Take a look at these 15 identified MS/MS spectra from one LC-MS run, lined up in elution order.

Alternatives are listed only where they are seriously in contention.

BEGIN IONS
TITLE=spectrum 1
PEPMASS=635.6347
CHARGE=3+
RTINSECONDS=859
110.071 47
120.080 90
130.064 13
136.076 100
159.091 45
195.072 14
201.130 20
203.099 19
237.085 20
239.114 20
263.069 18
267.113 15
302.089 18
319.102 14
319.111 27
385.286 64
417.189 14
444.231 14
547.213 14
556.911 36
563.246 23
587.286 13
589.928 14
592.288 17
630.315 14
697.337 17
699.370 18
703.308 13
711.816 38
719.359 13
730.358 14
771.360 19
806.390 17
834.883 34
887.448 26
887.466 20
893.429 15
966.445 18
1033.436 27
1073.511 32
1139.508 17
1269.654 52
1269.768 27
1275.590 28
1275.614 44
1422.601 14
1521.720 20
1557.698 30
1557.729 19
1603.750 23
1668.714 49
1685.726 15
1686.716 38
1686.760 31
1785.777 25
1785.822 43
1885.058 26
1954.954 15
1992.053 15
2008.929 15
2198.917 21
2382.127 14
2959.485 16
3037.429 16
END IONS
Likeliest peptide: KGKSEVEEWSDM(+15.99)YTVT (0.90)
Peak annotations: 201.130 b4 2+, 887.448 b8, 444.231 b8 2+, 1073.511 b9, 1275.590 b11, 1422.601 b12, 711.816 b12 2+, 1686.716 b14, 1785.822 b15, 893.429 b15 2+, 703.308 b12-NH3 2+, 1668.714 b14-H2O, 834.883 b14-H2O 2+, 136.076 immonium Y, 159.091 immonium W

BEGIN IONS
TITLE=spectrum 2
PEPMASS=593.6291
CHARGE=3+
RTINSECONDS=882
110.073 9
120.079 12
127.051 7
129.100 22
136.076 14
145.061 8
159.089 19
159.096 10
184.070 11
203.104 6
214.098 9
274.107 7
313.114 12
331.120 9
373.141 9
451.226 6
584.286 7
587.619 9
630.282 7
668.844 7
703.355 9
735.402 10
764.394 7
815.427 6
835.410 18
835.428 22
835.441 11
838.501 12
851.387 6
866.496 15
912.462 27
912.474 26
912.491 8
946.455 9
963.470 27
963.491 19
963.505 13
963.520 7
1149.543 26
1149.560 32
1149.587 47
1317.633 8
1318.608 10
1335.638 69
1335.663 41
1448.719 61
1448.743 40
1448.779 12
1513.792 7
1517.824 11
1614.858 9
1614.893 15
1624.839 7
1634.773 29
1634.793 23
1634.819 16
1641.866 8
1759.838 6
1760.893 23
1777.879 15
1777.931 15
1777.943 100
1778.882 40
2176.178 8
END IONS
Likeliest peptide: GSGELWWQAERASSSK (0.90)
Peak annotations: 764.394 y7, 835.428 y8, 963.491 y9, 1149.560 y10, 1335.638 y11, 1448.719 y12, 1634.793 y14, 145.061 b2, 331.120 b4, 630.282 b6, 129.100 y1-H2O, 946.455 y9-NH3, 1317.633 y11-H2O, 1318.608 y11-NH3, 127.051 b2-H2O, 184.070 b3-H2O, 313.114 b4-H2O, 587.619 precursor-H2O 3+, 274.107 internal-SGE, 159.089 immonium W

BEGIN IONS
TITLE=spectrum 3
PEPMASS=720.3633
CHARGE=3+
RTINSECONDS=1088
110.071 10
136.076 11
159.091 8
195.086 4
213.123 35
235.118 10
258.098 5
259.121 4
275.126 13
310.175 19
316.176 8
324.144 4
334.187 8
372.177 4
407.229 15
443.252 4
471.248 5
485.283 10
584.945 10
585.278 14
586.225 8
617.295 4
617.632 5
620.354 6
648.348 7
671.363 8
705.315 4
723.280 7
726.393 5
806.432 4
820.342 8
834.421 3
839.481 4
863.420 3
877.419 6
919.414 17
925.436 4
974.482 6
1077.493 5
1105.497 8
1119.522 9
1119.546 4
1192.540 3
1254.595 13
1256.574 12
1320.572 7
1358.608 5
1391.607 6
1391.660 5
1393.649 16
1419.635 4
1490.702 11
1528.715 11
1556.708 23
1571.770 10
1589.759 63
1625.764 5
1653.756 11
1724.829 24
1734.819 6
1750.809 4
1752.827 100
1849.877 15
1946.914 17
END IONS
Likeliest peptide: VPHHGFEDWSQIRYPPPP (0.99)
Peak annotations: 213.123 y2, 310.175 y3, 407.229 y4, 726.393 y6, 839.481 y7, 334.187 b3, 471.248 b4, 919.414 b8, 1105.497 b9, 1320.572 b11, 1589.759 b13, 1752.827 b14, 1849.877 b15, 925.436 b15 2+, 1946.914 b16, 316.176 b3-H2O, 1571.770 b13-H2O, 1734.819 b14-H2O, 443.252 a4, 1077.493 a9, 1724.829 a14, 195.086 internal-HG, 235.118 internal-PH, 275.126 internal-HH, 372.177 internal-PHH, 485.283 internal-SQIR, 705.315 internal-PHHGFE, 110.071 immonium H, 136.076 immonium Y, 159.091 immonium W

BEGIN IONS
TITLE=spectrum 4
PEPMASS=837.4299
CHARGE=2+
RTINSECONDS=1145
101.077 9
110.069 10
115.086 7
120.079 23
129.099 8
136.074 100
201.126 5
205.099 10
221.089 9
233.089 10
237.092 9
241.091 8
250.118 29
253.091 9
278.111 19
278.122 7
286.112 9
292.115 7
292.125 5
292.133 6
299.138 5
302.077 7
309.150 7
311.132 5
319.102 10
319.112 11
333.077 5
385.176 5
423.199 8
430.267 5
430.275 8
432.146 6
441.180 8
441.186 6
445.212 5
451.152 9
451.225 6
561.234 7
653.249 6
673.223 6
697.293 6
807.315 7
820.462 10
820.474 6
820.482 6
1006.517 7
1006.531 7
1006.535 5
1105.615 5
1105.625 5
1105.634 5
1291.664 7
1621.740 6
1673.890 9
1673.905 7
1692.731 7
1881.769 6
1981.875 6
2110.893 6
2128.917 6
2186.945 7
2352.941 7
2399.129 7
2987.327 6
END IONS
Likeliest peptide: NYYQVADFKDALAR (0.90)
Peak annotations: 430.275 y4, 820.462 y7, 1006.531 y9, 1105.615 y10, 278.111 b2, 441.180 b3, 250.118 a2, 120.079 immonium F, 136.074 immonium Y

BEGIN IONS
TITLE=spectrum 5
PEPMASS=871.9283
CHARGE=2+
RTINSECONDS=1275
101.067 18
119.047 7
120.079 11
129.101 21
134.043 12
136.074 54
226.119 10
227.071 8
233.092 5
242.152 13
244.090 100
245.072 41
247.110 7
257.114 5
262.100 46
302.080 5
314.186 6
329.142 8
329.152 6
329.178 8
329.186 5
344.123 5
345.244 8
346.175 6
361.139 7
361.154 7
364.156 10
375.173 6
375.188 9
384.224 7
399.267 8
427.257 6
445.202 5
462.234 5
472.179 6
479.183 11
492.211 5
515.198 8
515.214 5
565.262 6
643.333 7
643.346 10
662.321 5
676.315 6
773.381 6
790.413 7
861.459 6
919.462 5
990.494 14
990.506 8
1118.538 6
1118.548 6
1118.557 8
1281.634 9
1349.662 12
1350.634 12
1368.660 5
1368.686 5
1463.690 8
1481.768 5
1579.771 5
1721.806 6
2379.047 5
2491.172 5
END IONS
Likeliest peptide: AKNLTDFAEQYSIQD (0.99)
Peak annotations: 134.043 y1, 262.100 y2, 375.188 y3, 462.234 y4, 314.186 b3, 427.257 b4, 643.346 b6, 790.413 b7, 861.459 b8, 990.494 b9, 1118.548 b10, 1281.634 b11, 1368.660 b12, 1481.768 b13, 244.090 y2-H2O, 245.072 y2-NH3, 445.202 y4-NH3, 773.381 b7-NH3, 1350.634 b12-H2O, 676.315 b12-NH3 2+, 1463.690 b13-H2O, 242.152 internal-IQ, 329.152 internal-AEQ, 329.186 internal-NLT, 364.156 internal-TDF, 492.211 internal-AEQY, 120.079 immonium F, 136.074 immonium Y

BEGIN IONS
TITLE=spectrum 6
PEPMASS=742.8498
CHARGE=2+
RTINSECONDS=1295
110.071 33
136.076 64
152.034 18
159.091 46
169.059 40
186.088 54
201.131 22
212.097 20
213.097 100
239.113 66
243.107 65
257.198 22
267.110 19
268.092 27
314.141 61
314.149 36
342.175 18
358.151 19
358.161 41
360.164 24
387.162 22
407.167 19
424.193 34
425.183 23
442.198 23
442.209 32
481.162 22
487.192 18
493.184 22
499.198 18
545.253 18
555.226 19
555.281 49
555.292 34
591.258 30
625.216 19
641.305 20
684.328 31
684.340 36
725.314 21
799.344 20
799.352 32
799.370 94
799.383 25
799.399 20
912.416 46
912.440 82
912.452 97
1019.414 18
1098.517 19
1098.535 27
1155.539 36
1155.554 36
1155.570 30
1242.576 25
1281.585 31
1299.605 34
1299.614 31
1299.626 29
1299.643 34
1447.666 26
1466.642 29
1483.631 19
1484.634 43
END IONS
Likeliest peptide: GQGSGWLDELQTHG (0.99)
Peak annotations: 213.097 y2, 314.149 y3, 442.209 y4, 555.292 y5, 684.328 y6, 799.352 y7, 912.440 y8, 1098.517 y9, 1155.539 y10, 1242.576 y11, 1299.605 y12, 186.088 b2, 243.107 b3, 387.162 b5, 424.193 y4-H2O, 425.183 y4-NH3, 1281.585 y12-H2O, 641.305 y12-H2O 2+, 169.059 b2-NH3, 555.226 b6-H2O, 239.113 internal-TH, 358.161 internal-LDE, 110.071 immonium H, 159.091 immonium W

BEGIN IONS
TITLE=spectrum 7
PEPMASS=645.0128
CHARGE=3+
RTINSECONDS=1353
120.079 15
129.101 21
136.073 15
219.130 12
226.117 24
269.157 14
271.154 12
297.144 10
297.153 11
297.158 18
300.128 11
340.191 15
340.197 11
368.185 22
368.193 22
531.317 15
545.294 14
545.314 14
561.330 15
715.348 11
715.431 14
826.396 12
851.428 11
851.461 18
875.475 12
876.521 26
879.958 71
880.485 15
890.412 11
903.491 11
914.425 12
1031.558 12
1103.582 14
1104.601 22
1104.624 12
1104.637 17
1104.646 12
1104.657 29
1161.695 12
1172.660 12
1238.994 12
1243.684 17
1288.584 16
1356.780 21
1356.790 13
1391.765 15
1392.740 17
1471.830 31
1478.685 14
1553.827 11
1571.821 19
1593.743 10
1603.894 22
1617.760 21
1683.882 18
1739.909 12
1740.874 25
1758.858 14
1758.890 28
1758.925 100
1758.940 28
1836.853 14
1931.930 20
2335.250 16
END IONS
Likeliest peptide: APAGAPGPGRLVAQLDTEGVG (0.90)
Peak annotations: 297.158 b4, 368.193 b5, 1243.684 b14, 1356.780 b15, 1471.830 b16, 851.461 b18 2+, 1758.925 b19, 879.958 b19 2+, 1683.882 b18-H2O, 1740.874 b19-H2O, 340.197 a5, 226.117 internal-PAG

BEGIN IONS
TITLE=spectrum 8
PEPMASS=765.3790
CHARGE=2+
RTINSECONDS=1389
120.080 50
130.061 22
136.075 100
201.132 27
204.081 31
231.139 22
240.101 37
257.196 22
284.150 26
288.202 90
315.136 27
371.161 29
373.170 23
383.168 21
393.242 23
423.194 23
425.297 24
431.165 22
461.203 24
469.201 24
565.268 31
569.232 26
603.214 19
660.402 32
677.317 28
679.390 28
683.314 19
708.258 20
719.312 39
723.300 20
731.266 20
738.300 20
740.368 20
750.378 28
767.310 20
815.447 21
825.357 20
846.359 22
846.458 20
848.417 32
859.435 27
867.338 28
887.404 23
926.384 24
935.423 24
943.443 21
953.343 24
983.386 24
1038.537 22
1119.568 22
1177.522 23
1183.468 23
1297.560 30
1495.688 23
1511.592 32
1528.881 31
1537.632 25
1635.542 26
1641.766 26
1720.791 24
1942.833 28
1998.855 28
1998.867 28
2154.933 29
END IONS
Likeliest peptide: DTGHSWADALSTIR (0.90)
Peak annotations: 288.202 y2, 660.402 y6, 846.458 y8, 1119.568 y10

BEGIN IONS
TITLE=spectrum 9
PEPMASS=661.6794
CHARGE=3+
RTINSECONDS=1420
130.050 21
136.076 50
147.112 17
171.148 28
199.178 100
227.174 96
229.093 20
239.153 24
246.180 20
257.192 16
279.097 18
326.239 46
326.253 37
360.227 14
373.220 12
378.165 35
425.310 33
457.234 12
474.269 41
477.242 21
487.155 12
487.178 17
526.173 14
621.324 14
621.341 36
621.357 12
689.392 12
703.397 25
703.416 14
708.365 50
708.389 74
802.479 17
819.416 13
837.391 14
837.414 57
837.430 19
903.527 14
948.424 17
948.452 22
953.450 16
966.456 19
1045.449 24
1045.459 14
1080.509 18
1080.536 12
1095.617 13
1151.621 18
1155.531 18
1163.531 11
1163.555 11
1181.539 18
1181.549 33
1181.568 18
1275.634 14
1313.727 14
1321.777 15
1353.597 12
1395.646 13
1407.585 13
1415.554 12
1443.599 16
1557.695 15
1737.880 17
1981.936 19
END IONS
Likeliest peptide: IIVVYDVTDQESFNNVK (0.99)
Peak annotations: 147.112 y1, 246.180 y2, 360.227 y3, 474.269 y4, 621.341 y5, 708.365 y6, 837.414 y7, 1080.509 y9, 1181.539 y10, 1395.646 y12, 227.174 b2, 326.239 b3, 425.310 b4, 703.397 b6, 802.479 b7, 903.527 b8, 1275.634 b11, 1737.880 b15, 457.234 y4-NH3, 819.416 y7-H2O, 948.452 y8-NH3, 1163.531 y10-H2O, 199.178 a2, 229.093 internal-NN, 279.097 internal-YD, 378.165 internal-VYD, 477.242 internal-VVYD, 136.076 immonium Y

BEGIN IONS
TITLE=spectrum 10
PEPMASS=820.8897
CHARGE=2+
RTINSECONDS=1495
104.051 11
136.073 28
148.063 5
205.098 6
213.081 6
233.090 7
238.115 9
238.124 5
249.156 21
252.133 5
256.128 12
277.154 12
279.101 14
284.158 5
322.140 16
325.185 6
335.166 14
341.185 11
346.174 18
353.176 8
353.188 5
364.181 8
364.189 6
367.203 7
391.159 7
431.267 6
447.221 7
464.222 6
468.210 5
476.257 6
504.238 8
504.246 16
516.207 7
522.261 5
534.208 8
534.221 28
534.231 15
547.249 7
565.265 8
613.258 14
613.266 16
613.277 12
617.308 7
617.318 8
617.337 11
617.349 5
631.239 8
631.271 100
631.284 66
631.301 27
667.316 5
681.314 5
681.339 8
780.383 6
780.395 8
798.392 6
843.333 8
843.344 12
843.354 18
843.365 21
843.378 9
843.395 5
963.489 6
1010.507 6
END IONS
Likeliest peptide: LYSITGYPDPPGTME (0.99)
Peak annotations: 148.063 y1, 279.101 y2, 534.221 y5, 631.271 y6, 843.354 y8, 277.154 b2, 364.189 b3, 798.392 b7, 1010.507 b9, 516.207 y5-H2O, 613.266 y6-H2O, 346.174 b3-H2O, 617.337 b6-H2O, 780.395 b7-H2O, 249.156 a2, 238.115 internal-PGT-H2O, 252.133 internal-PPG, 256.128 internal-PGT, 322.140 internal-TGY, 353.176 internal-PPGT, 565.265 internal-PDPPGT, 104.051 immonium M, 136.073 immonium Y

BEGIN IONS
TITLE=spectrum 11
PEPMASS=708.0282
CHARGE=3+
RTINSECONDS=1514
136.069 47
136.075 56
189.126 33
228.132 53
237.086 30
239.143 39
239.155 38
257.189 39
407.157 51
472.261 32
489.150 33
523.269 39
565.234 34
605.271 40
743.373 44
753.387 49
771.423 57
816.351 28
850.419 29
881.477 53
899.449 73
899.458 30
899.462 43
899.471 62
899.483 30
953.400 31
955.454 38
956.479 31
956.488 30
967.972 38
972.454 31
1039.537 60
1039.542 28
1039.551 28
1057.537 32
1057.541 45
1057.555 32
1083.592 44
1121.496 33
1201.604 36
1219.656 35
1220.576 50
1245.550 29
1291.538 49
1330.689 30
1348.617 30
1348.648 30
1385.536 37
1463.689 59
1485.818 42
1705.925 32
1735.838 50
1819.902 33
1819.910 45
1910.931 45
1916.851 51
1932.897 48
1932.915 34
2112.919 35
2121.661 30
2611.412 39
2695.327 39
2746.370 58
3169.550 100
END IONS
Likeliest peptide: EDISRGLQGTYQDVGSLNIG (0.90)
Peak annotations: 189.126 y2, 771.423 b7, 899.458 b8, 956.479 b9, 1057.537 b10, 1220.576 b11, 1348.648 b12, 1463.689 b13, 1819.902 b17, 753.387 b7-H2O, 881.477 b8-H2O, 1039.537 b10-H2O, 1330.689 b12-H2O, 1916.851 b18-NH3, 407.157 internal-YQD, 472.261 internal-DISR, 136.075 immonium Y

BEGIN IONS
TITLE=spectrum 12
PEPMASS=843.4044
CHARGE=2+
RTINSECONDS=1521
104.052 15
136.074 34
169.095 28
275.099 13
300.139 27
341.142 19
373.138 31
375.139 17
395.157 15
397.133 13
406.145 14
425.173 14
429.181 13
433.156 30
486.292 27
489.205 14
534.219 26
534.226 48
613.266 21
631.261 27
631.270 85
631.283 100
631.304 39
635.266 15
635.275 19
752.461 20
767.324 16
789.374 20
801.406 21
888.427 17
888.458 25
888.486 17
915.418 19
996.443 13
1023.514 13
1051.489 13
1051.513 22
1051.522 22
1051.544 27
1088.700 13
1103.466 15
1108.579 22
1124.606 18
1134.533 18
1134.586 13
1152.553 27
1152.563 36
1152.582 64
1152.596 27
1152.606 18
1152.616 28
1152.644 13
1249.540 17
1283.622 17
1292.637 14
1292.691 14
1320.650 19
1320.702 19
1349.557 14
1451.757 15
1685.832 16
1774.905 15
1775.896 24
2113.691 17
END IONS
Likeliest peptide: DAADIRFVYTPAMES (0.90)
Peak annotations: 534.226 y5, 635.266 y6, 373.138 b4, 789.374 b7, 888.458 b8, 1051.522 b9, 1152.563 b10, 1320.650 b12, 1134.533 b10-H2O, 1023.514 a9, 104.052 immonium M, 136.074 immonium Y

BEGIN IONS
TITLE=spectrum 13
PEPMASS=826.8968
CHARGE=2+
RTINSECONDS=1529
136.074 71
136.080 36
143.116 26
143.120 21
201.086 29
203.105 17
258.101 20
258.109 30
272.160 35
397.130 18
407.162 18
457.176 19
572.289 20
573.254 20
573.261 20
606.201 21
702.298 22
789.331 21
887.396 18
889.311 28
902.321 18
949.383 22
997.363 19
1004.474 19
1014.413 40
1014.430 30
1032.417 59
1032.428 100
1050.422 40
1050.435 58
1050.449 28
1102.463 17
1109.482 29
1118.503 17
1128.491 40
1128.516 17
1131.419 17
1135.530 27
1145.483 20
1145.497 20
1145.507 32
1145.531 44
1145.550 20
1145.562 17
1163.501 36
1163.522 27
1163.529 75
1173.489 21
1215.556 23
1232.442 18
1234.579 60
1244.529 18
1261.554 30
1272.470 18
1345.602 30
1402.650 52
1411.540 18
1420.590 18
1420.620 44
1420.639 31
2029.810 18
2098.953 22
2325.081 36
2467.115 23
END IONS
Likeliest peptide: LTENNFDDTIAEGIT (0.90)
Peak annotations: 949.383 b8, 1050.435 b9, 1163.522 b10, 1234.579 b11, 1420.620 b13, 272.160 y3-H2O, 702.298 b6-NH3, 1032.428 b9-H2O, 1145.507 b10-H2O, 1345.602 b12-H2O, 1135.530 a10, 258.109 internal-AEG

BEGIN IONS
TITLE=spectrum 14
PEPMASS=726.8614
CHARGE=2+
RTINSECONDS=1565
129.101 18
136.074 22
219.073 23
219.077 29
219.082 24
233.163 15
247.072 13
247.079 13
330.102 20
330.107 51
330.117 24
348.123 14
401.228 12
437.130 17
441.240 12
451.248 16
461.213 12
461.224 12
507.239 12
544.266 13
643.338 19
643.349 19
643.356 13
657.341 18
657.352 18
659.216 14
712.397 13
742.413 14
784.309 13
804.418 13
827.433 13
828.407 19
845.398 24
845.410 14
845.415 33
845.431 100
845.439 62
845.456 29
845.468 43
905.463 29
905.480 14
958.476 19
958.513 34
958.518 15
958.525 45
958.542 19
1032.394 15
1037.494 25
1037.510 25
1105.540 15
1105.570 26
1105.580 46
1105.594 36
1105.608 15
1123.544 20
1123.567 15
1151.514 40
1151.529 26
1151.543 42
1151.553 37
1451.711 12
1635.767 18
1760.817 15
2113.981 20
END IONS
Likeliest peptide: DMTFICVARNPVS (0.99)
Peak annotations: 643.349 y6, 742.413 y7, 845.431 y8, 958.513 y9, 1105.580 y10, 247.072 b2, 348.123 b3, 1037.494 b9, 1151.529 b10, 827.433 y8-H2O, 828.407 y8-NH3, 330.107 b3-H2O, 219.082 a2, 1123.544 a10

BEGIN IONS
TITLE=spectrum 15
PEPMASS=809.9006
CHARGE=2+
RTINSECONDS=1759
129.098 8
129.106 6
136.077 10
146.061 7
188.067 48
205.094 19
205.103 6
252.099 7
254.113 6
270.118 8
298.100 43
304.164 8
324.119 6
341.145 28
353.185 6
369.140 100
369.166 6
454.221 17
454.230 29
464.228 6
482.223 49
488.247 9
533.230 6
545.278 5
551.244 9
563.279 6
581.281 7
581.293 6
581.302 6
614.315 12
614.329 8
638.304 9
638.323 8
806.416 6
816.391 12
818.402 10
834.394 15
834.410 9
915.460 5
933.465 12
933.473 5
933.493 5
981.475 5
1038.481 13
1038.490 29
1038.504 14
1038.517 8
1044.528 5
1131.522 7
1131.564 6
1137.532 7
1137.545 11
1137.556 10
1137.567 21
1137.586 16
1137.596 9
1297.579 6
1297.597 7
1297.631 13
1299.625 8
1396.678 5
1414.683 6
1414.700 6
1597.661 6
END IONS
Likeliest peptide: (-17.03)-QDAAIVGYKDSPSVW (0.99)
Peak annotations: 205.094 y1, 304.164 y2, 488.247 y4, 818.402 y7, 981.475 y8, 1038.490 y9, 1137.556 y10, 298.100 b3, 369.140 b4, 482.223 b5, 581.293 b6, 638.323 b7, 1131.522 b11, 1414.683 b14, 563.279 b6-H2O, 1297.597 b13-H2O, 1396.678 b14-H2O, 341.145 a4, 454.230 a5, 136.077 immonium Y

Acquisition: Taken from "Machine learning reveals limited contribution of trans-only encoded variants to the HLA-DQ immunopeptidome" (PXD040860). The sample was obtained from Homo sapiens. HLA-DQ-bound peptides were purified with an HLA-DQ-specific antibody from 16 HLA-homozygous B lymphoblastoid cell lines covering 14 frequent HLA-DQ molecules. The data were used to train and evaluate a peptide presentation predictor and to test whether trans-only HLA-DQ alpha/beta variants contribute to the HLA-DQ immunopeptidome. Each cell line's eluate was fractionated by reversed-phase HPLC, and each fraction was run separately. Recorded for this sample: run type: fraction series; strain: IHW09061; material: HLA-homozygous B lymphoblastoid cells; medium: RPMI with 15% fetal bovine serum and sodium pyruvate; extract: HLA-DQ-bound peptides (SPVL3 antibody affinity eluate); fraction: RP-HPLC fraction 22. Take into account that no protease digestion was applied to these peptides. These spectra were measured on TripleTOF 5600.